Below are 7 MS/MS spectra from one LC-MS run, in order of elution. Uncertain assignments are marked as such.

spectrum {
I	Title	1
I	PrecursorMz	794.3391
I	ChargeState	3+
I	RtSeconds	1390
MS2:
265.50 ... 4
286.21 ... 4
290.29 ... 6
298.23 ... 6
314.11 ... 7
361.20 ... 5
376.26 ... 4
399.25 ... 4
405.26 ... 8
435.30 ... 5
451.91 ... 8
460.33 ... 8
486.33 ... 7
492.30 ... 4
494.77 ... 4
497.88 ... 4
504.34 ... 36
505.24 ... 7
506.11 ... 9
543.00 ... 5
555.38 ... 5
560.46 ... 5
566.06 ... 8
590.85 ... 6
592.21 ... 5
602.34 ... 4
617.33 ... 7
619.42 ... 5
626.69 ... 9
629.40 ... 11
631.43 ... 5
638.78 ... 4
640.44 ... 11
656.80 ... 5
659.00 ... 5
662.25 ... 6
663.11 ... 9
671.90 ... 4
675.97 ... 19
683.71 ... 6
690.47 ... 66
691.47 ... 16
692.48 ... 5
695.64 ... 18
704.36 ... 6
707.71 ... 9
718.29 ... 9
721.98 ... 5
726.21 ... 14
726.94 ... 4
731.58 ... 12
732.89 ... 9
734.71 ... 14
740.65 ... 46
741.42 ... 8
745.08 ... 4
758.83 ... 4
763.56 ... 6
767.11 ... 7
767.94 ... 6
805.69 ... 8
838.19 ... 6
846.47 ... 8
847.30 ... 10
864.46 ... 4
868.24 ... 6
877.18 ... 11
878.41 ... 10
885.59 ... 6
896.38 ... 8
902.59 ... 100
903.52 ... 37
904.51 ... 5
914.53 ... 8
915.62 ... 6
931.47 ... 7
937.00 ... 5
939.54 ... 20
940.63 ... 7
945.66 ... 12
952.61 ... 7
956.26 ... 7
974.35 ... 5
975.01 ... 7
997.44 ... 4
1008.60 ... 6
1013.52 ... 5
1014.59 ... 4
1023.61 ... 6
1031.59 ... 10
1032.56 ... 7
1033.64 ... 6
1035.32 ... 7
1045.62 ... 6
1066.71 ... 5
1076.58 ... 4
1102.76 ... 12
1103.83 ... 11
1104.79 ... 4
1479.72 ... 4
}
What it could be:
#1 APEHGHGVEGGNVAEPDADVTER and a calcium ion in place of two protons (+37.947 Da), position not fixed by the fragments (0.90)
Peak assignments:
y(3) 405.26
y(4) 504.34
y(5) 619.42
y(6) 690.47
y(8) 902.59
y(8)++ 451.91
y(9) 1031.59
y(10) 1102.76
y(17)++ 877.18
y(18)++ 945.66
y(20)+++ 695.64
b(3) 298.23
b(4) 435.30
b(5) 492.30
b(6) 629.40
b(9) 952.61
b(12)++ 590.85
b(13)++ 640.44
b(14)++ 675.97
b(15) 1479.72
b(15)++ 740.65
b(17)++ 846.47
b(19)++ 939.54
b(19)+++ 626.69
y(2)-H2O 286.21
y(4)-H2O 486.33
y(5)-NH3 602.34
y(9)-H2O 1013.52
b(15)-H2O++ 731.58
y(4) isotope 505.24
y(6) isotope 691.47
y(8) isotope 903.52
y(9) isotope 1032.56

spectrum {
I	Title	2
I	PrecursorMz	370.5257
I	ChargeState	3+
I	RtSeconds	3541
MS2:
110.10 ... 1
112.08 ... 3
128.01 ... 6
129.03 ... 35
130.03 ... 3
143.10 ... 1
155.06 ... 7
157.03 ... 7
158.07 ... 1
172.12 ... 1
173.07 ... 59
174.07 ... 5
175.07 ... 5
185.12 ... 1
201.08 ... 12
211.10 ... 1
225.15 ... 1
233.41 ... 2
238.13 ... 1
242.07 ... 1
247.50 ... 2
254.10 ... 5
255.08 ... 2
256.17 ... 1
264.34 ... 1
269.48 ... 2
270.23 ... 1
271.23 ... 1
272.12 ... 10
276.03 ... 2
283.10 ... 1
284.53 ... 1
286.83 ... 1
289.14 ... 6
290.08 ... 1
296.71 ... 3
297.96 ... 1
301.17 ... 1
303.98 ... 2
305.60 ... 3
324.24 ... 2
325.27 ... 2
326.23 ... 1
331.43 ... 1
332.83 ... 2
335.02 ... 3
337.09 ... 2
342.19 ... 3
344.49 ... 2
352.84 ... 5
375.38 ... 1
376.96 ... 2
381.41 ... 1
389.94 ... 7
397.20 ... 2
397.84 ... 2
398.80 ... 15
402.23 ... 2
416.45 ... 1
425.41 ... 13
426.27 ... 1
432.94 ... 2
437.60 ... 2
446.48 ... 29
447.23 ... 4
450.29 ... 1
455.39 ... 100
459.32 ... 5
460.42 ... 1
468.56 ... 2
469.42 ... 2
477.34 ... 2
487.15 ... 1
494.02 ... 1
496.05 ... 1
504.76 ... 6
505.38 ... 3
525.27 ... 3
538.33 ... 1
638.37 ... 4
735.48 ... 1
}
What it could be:
#1 TVLGELGINR plus a calcium ion in place of two protons (+37.947 Da), site not determined (0.90)
Peak assignments:
y(1) 175.07
y(2) 289.14
y(3) 402.23
y(7)++ 398.80
y(8)++ 455.39
y(9)++ 504.76
b(2) 201.08
y(2)-NH3 272.12
y(8)-H2O++ 446.48
a(2) 173.07

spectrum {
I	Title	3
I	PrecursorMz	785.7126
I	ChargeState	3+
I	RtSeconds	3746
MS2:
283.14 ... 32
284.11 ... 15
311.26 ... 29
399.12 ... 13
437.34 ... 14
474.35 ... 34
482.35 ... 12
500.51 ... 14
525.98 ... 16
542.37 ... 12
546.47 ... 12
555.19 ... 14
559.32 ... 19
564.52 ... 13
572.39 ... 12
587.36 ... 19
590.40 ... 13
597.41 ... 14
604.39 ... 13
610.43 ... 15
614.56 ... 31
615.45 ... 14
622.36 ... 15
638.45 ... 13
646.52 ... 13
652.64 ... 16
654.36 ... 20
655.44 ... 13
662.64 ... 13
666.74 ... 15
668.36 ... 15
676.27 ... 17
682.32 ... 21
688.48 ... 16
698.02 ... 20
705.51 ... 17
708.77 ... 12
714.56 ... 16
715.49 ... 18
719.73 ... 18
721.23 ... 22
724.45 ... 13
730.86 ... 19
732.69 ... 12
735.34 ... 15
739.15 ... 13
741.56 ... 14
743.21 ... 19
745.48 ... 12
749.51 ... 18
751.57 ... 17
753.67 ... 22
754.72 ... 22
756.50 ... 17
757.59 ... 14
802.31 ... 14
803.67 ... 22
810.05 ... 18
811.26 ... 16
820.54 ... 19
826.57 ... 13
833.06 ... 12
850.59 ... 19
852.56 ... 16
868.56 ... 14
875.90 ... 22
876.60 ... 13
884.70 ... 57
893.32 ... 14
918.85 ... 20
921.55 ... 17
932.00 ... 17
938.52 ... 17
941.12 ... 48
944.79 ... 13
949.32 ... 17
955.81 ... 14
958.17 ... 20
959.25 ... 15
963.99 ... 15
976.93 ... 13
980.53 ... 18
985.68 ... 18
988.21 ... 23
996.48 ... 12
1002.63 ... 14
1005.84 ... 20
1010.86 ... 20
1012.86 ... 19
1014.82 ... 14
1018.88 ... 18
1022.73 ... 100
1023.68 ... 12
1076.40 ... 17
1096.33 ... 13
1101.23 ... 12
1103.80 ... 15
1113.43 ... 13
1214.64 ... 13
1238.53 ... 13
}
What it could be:
#1 YFYIQAVDTSGEKFTSSPGEK with an M+1 precursor (0.99)
Modified residues: none
Matched intensity: 26%
Bonds covered: 10 of 20
Order not shown by the fragments: Y1-F2, A6-V7, D8-G11, S16-K21
Peak assignments:
y(6) 604.39
y(7) 705.51
y(8) 852.56
y(9) 980.53
y(10)++ 555.19
y(14)++ 735.34
y(16)++ 820.54
y(17)++ 884.70
y(18)++ 941.12
y(19)++ 1022.73
b(2) 311.26
b(3) 474.35
b(5) 715.49
b(11)-H2O++ 614.56
a(2) 283.14

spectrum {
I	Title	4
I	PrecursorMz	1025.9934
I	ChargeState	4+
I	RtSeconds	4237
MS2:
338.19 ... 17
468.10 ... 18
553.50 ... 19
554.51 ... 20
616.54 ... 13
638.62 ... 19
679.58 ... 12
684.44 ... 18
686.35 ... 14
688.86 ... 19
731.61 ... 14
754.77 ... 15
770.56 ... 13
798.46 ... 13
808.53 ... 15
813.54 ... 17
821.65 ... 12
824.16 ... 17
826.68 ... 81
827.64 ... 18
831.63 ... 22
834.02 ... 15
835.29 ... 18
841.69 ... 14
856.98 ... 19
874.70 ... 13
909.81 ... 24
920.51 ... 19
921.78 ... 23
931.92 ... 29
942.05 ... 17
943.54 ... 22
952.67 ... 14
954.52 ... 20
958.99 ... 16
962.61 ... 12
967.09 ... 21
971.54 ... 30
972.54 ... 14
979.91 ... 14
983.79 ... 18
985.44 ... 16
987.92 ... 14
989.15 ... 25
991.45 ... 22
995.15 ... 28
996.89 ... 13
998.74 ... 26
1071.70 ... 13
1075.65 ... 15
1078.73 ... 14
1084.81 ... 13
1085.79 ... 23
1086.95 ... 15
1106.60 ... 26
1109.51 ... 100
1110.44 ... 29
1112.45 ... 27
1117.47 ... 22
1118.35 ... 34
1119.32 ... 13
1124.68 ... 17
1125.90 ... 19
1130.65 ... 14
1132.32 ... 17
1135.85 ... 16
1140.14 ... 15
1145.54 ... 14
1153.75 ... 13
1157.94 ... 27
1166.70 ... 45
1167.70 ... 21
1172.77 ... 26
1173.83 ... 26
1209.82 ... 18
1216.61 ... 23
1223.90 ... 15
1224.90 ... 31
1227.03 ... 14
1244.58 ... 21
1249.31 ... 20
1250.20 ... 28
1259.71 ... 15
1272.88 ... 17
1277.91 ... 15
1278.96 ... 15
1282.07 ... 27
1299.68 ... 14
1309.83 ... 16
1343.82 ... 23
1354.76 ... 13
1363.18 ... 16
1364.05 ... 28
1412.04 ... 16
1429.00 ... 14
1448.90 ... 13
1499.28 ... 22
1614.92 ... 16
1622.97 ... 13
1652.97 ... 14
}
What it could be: no reliable match

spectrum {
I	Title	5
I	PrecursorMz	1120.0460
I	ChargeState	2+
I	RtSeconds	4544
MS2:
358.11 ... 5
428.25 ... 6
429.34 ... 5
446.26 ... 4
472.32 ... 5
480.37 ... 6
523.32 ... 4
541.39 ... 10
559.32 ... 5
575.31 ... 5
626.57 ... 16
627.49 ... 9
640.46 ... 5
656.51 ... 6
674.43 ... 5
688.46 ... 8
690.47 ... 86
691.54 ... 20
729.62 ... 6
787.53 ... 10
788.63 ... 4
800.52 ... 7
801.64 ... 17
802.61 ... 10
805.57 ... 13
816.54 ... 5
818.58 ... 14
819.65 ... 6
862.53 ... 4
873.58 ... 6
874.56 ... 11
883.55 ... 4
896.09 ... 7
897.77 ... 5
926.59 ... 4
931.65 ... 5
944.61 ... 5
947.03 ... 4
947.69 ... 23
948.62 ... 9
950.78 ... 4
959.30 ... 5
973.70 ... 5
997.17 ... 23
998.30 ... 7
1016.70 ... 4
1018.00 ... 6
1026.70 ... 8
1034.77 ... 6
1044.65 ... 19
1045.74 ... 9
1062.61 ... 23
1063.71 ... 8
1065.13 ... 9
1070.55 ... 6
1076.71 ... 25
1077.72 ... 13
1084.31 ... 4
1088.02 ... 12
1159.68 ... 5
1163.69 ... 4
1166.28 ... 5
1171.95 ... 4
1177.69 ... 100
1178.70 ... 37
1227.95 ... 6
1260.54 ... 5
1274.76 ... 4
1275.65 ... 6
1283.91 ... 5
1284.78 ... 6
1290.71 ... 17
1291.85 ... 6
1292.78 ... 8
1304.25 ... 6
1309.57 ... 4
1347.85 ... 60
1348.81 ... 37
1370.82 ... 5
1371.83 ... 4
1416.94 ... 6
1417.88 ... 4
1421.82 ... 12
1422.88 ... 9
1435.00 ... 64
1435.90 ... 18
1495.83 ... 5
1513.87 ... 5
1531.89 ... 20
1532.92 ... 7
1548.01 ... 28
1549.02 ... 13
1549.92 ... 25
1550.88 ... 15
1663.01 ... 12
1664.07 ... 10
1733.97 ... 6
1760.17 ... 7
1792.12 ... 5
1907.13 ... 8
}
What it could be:
#1 VFSN[+0.9840]GADLSGITEEQPLM[+15.9949]VSK (0.90)
Modified residues: deamidation on N4 and oxidation on M18
Precursor error: +2.2 ppm
Matched intensity: 76%
Bonds covered: 15 of 20
Order not shown by the fragments: V1-F2, S3-N4, P16-L17, V19-K21
Peak assignments:
y(4) 480.37
y(6) 690.47
y(7) 818.58
y(8) 947.69
y(9) 1076.71
y(10) 1177.69
y(11) 1290.71
y(12) 1347.85
y(13) 1435.00
y(14) 1548.01
y(15) 1663.01
y(16) 1733.97
y(17)++ 896.09
y(19)++ 997.17
b(8) 805.57
b(11) 1062.61
b(12) 1163.69
b(13) 1292.78
b(14) 1421.82
b(15) 1549.92
b(18) 1907.13
y(7)-H2O 800.52
y(7)-NH3 801.64
y(10)-H2O 1159.68
y(13)-H2O 1416.94
b(6)-H2O 559.32
b(7)-H2O 674.43
b(8)-H2O 787.53
b(9)-H2O 874.56
b(10)-H2O 931.65
b(11)-H2O 1044.65
b(13)-H2O 1274.76
b(13)-NH3 1275.65
b(15)-H2O 1531.89
a(11) 1034.77
y(6) isotope 691.54
y(7)-NH3 isotope 802.61
y(7) isotope 819.65
y(8) isotope 948.62
b(11)-H2O isotope 1045.74
b(11) isotope 1063.71
y(9) isotope 1077.72
y(10) isotope 1178.70
y(11) isotope 1291.85
y(12) isotope 1348.81
b(14) isotope 1422.88
y(13) isotope 1435.90
y(14) isotope 1549.02
b(15) isotope 1550.88
y(15) isotope 1664.07

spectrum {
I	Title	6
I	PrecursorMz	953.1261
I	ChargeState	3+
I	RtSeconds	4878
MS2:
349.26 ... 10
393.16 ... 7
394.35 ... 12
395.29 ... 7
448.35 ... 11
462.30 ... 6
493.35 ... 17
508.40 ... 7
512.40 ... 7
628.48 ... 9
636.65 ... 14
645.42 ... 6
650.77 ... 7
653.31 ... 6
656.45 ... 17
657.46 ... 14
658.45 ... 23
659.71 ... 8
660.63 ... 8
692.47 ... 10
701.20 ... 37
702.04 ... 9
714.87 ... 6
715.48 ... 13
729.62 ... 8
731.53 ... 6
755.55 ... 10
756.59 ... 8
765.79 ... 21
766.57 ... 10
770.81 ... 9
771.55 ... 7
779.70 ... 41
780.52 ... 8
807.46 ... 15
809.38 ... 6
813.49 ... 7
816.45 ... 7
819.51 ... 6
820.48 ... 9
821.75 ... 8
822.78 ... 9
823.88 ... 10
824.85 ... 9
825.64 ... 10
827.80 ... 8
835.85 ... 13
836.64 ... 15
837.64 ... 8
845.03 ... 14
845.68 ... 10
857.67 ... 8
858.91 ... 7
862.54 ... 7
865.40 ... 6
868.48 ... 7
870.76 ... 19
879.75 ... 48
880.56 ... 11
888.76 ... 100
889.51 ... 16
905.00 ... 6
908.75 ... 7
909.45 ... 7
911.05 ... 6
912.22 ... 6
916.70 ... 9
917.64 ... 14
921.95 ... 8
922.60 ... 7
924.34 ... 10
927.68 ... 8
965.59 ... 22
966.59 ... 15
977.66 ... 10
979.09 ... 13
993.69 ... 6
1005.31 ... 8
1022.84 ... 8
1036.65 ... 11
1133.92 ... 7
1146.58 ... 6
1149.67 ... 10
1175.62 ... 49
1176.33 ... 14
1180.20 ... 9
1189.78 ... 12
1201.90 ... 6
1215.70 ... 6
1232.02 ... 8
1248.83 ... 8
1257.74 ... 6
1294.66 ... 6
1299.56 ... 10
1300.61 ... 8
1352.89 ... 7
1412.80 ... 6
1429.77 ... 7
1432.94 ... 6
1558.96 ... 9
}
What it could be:
#1 KEVEGDDVPESIMLEMKANFSLPEK, carrying a sodium ion in place of a proton (+21.982 Da) at an undetermined site (0.40)
Peak assignments:
y(4) 508.40
y(12)++ 714.87
y(17)++ 993.69
b(13) 1429.77
b(15)++ 836.64
b(21)++ 1175.62
b(22)++ 1232.02
y(8)-H2O 909.45
b(6) or y(11)++ 658.45

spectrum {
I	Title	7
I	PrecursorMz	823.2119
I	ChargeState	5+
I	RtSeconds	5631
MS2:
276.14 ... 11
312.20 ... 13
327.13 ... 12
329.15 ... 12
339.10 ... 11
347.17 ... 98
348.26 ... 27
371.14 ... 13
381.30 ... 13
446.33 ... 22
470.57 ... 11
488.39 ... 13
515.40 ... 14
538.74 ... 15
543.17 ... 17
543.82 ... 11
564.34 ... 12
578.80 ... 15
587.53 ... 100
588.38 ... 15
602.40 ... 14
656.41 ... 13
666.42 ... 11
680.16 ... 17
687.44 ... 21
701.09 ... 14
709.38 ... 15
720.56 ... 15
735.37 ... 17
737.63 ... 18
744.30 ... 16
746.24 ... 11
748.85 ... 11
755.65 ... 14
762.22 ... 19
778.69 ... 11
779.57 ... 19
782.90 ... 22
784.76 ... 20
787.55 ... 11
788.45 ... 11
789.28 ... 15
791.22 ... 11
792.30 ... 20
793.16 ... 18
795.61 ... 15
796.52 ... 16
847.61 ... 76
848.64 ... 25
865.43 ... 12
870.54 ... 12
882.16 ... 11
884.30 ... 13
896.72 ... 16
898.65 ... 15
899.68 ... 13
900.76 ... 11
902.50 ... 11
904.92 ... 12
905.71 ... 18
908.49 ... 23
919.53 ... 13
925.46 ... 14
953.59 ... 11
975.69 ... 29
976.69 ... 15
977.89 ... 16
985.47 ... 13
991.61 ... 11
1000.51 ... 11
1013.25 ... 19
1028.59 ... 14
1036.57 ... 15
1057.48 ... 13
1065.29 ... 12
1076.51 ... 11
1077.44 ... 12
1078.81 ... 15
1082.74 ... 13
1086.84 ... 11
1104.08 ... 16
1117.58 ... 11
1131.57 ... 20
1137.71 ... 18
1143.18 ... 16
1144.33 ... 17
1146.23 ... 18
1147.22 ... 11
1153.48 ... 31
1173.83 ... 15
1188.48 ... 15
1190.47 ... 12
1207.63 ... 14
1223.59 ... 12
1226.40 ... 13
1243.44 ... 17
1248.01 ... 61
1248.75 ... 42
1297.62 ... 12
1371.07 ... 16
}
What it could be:
#1 AQFVPLPGSVSVEFAVAATDC[+57.0215]IAKEVVDPTKC[+57.0215]NLLAEK, carrying a calcium ion in place of two protons (+37.947 Da) at an undetermined site (0.40)
Peak assignments:
y(2) 276.14
y(6) 687.44
y(7) 847.61
y(8) 975.69
y(9) 1076.51
y(10) 1173.83
y(10)++ 587.53
y(21)++ 1188.48
b(4) 446.33
b(6) 656.41
b(20)++ 1013.25
b(24)++ 1248.75
y(3) or b(3) 347.17
y(7) isotope 848.64
y(8) isotope 976.69

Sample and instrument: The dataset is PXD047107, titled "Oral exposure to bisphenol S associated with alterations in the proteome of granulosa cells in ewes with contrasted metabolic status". The sample originates from Ovis aries. Recorded for this sample: strain: Ile-de-France; material: granulosa cells from preovulatory follicles; fraction: gel band 2. The protease here was trypsin. What were the spectra measured on? LTQ Orbitrap Velos. Low-resolution MS/MS; allow 0.5 m/z on fragment masses.